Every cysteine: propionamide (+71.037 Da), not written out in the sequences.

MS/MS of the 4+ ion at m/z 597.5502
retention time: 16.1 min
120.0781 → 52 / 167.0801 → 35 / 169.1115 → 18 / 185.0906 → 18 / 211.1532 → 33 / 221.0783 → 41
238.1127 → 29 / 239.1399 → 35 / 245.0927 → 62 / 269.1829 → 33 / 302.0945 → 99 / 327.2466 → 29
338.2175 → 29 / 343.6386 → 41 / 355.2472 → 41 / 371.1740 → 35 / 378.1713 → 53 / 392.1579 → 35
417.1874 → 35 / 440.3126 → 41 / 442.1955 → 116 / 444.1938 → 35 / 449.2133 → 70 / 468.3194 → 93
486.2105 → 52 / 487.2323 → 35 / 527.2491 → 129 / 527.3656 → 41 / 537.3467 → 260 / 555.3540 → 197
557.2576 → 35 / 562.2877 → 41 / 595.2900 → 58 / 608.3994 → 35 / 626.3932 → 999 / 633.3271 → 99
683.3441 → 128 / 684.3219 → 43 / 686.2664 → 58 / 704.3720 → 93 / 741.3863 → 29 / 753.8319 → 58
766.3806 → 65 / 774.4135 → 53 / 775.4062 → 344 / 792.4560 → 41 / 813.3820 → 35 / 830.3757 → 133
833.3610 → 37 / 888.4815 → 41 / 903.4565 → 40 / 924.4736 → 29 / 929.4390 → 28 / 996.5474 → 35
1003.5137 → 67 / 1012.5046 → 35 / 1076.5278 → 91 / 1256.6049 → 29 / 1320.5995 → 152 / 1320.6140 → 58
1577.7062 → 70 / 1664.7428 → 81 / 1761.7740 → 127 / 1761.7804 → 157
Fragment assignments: y(4) at 527.2491; y(6) at 683.3441; y(7) at 830.3757; y(8) at 929.4390; y(9) at 1076.5278; y(11) at 1320.6140; y(13) 2+ at 753.8319; y(14) at 1577.7062; y(15) at 1664.7428; y(16) at 1761.7804; b(3) at 355.2472; b(4) at 468.3194; b(5) at 555.3540; b(6) at 626.3932; b(10) at 996.5474; y(7)-CH4SO at 766.3806; y(11)-CH4SO at 1256.6049; b(2)-NH3 2+ at 120.0781; b(3)-NH3 at 338.2175; b(5)-H2O at 537.3467; b(5)-H2O 2+ at 269.1829; b(6)-H2O at 608.3994; b(8)-H2O at 792.4560; a(3) at 327.2466; a(5) at 527.3656; internal-PS-H2O at 167.0801; internal-PS at 185.0906; internal-PM(ox) at 245.0927
First choice: RVVISAPSADAPM(ox)FVM(ox)GVNHEK
Match confidence: 99%
Elemental formula: C103H167N29O32S2
Precursor mass error: -2.4 ppm
Matched intensity: 58%
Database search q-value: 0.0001
Neutral mass: 2386.172 Da

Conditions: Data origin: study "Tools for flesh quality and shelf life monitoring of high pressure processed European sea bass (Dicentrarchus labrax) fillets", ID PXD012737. Organism of origin: Dicentrarchus labrax. Digestion: trypsin. Instrument of acquisition: TripleTOF 5600.